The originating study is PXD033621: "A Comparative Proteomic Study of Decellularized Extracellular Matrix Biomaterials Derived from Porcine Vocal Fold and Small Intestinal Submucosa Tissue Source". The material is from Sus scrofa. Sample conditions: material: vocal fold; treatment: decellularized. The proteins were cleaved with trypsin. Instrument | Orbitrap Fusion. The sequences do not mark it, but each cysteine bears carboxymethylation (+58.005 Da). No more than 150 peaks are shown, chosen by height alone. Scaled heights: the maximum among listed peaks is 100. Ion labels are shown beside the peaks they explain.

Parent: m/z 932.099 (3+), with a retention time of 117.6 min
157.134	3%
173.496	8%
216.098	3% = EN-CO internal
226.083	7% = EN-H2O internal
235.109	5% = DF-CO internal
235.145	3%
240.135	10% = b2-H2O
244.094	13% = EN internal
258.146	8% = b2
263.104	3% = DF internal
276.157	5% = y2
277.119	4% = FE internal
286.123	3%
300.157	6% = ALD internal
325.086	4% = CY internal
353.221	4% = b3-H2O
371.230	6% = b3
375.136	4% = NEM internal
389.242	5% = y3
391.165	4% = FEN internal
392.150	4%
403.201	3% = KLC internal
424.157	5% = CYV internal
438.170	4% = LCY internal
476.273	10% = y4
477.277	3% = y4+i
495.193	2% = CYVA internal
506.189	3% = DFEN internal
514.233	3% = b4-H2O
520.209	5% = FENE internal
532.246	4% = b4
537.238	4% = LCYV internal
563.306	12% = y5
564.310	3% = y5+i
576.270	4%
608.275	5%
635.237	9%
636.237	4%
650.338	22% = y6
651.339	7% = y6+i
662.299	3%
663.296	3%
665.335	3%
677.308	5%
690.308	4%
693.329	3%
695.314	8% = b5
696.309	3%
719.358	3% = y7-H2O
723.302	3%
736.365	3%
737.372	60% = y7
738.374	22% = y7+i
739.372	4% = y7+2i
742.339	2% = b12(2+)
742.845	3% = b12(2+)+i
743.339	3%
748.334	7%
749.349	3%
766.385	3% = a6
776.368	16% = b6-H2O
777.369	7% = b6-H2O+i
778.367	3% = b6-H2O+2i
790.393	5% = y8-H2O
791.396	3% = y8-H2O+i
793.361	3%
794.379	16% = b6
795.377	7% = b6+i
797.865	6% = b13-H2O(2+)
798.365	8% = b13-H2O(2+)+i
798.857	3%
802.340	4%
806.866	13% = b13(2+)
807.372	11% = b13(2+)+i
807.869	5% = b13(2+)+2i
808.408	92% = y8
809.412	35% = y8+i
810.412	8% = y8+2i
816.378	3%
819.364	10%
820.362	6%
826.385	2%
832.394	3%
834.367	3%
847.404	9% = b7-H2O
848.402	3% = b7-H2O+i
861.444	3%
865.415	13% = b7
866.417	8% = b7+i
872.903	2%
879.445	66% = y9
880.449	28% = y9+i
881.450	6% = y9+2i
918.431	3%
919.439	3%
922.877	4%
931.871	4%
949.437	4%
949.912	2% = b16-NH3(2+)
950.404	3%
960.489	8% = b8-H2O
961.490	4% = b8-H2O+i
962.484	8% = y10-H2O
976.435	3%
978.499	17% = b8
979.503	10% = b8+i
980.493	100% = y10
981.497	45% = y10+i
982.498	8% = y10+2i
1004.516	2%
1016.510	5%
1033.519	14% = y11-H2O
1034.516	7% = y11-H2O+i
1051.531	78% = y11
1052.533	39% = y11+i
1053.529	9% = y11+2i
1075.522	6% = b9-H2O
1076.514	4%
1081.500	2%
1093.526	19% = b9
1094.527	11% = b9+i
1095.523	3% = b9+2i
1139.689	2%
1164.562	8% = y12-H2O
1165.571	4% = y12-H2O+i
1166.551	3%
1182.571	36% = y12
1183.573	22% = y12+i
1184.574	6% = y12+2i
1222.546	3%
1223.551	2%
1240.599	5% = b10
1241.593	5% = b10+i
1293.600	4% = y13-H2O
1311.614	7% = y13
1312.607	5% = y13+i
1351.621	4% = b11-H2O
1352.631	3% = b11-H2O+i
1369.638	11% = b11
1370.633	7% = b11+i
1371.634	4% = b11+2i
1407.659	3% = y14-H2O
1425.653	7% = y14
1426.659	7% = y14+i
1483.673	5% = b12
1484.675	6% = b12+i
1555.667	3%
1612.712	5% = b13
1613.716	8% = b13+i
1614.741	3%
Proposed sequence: EKLCYVALDFENEMATAASSSSLEK [99%]
Elemental formula: C119H188N28O45S2
Calculated mass: 2793.2725 Da
Explained intensity: 87%
Bonds covered: 22 of 24
Measured neutral mass: 2793.275 Da
Order not shown by the fragments: E1-K2, E24-K25